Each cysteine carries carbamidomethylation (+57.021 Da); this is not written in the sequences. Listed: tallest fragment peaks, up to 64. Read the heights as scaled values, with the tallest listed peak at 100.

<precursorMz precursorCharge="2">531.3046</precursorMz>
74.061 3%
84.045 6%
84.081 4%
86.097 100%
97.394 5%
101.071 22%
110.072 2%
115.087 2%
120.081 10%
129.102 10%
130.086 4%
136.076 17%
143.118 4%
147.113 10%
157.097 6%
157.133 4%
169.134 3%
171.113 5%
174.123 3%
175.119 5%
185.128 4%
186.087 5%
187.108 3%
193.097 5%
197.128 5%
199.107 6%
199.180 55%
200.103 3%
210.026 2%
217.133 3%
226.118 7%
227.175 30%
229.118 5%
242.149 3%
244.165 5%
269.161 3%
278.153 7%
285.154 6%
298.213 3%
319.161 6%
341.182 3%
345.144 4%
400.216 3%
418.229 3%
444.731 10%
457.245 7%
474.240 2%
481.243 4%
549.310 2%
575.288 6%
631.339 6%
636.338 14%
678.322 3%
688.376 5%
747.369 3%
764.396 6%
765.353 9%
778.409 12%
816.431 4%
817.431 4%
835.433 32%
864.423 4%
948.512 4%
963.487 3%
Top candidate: ILAQSGTIMK (0.99)
Molecular formula: C46H84N12O14S
Mass error: -0.4 ppm
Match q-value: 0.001
Precursor neutral mass: 1060.595 Da
Peak identities:
74.061 3% = imm. T
84.045 6% = imm. Q-NH3
84.081 4% = imm. K-NH3
86.097 100% = imm. L/I
97.394 5% = none
101.071 22% = imm. Q
110.072 2% = none
115.087 2% = none
120.081 10% = none
129.102 10% = y1-H2O
130.086 4% = y1-NH3
136.076 17% = none
143.118 4% = none
147.113 10% = y1
157.097 6% = none
157.133 4% = internal LA-CO
169.134 3% = none
171.113 5% = none
174.123 3% = none
175.119 5% = none
185.128 4% = internal LA
186.087 5% = none
187.108 3% = none
193.097 5% = none
197.128 5% = none
199.107 6% = none
199.180 55% = a2
200.103 3% = internal AQ
210.026 2% = none
217.133 3% = none
226.118 7% = none
227.175 30% = b2
229.118 5% = none
242.149 3% = none
244.165 5% = none
269.161 3% = none
278.153 7% = y2
285.154 6% = none
298.213 3% = b3
319.161 6% = none
341.182 3% = none
345.144 4% = none
400.216 3% = internal LAQS
418.229 3% = none
444.731 10% = none
457.245 7% = none
474.240 2% = none
481.243 4% = none
549.310 2% = y5
575.288 6% = none
631.339 6% = none
636.338 14% = y6
678.322 3% = none
688.376 5% = none
747.369 3% = y7-NH3
764.396 6% = y7
765.353 9% = none
778.409 12% = none
816.431 4% = none
817.431 4% = none
835.433 32% = y8
864.423 4% = none
948.512 4% = y9
963.487 3% = none

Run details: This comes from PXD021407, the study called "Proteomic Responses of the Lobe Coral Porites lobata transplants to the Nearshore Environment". The sample under study is from Porites lobata. The sample: material: coral fragment; extract: host S9 post-mitochondrial protein fraction, tryptic digest. Protein cleavage by trypsin. Run on Q Exactive, fragmented with HCD.